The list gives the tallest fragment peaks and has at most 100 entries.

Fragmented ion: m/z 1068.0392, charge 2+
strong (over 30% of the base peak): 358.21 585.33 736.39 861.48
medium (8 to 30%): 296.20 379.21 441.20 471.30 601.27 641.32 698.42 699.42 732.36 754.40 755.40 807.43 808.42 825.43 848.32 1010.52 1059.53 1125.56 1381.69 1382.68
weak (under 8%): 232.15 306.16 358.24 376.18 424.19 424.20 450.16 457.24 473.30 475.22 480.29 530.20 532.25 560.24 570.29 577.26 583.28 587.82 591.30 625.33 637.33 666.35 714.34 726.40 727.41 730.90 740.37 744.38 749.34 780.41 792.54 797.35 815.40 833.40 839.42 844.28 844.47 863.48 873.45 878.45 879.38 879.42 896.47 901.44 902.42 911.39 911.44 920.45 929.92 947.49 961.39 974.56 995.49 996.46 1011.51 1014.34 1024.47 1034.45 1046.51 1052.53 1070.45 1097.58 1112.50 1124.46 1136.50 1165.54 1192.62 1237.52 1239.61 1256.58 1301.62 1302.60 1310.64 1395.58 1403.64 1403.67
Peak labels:
b3-18 296.20
y3 358.21
PDDI internal 441.20
ANC[Trioxidation]I internal 450.16
y4 471.30
PDDIAA internal 583.28
y5 585.33
b6 641.32
y6 698.42
b7-18 736.39
b7 754.40
b8-18 807.43
b8 825.43
y7-17 844.47
y7 861.48
b9-18 878.45
b9 896.47
y16-18(2+) 902.42
y16(2+) 911.44
y8 974.56
b10 1010.52
y18(2+) 1011.51
prec-17(2+) 1059.53
y9 1125.56
y10 1239.61
b12-18 1256.58
y11 1310.64
y12 1381.69
Ranked matches:
#1 LTVPDDIAANC[Trioxidation]IYLNIPNK (prob. 0.90)
Mods: trioxidation on C11
Share of listed intensity explained: 54%
Backbone bonds with an ion: 13 of 18
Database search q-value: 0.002
Protein's organism: Homo sapiens
Neutral mass: 2134.064 Da

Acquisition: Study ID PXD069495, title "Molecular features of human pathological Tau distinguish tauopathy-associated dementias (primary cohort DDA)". This one is from Homo sapiens. Conditions of this sample: material: cerebral cortex; clinical group: Alzheimer disease; extract: sarkosyl-insoluble fraction. Digestion: trypsin. Analysis was carried out on timsTOF Pro.